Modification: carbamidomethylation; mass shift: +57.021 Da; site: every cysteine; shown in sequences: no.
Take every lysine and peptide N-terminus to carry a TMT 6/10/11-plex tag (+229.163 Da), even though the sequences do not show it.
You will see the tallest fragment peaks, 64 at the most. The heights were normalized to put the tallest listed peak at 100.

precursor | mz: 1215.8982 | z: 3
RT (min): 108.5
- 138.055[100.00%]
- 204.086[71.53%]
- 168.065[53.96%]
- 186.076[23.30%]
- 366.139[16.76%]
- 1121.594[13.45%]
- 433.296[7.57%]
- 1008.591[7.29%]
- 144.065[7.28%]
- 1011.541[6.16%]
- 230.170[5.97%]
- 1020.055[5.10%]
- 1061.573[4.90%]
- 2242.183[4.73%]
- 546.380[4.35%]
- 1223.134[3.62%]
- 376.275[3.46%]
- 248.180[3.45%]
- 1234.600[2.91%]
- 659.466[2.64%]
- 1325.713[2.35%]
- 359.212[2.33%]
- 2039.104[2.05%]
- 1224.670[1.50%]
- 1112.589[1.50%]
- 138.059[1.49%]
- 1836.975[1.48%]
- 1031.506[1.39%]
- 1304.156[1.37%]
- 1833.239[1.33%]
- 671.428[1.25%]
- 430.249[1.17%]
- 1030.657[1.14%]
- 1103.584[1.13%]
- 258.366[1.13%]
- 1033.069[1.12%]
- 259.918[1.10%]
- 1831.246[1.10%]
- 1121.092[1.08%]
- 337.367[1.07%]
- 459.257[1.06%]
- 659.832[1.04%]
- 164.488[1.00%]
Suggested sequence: EAGNITTDGYEILGK carrying about 1607 Da of N-glycan of unsettled composition
Assignment confidence: 0.90
Precursor neutral mass: 3644.673 Da
Ion assignments: 138.055 -> ox HexNAc fragment, 144.065 -> ox HexNAc fragment, 168.065 -> ox HexNAc-2H2O, 186.076 -> ox HexNAc-H2O, 204.086 -> ox HexNAc, 230.170 -> tag ion, 359.212 -> b1, 366.139 -> ox HexHexNAc, 376.275 -> y1, 430.249 -> b2, 433.296 -> y2, 546.380 -> y3, 659.466 -> y4, 1008.591 -> y7, 1020.055 -> Y0²⁺, 1121.594 -> Y1²⁺, 1223.134 -> Y2²⁺, 1224.670 -> y9, 1304.156 -> Y3²⁺, 1325.713 -> y10, 2039.104 -> Y0, 2242.183 -> Y1

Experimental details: This sample is of Mus musculus origin. The sample: material: primary lung fibroblasts; tmt channels: control, hypoosmotic, hyperosmotic, low temperature, high temperature (duplicates) mixed in one run. Digestion protease: trypsin. Instrument: Q Exactive (fragmentation by HCD).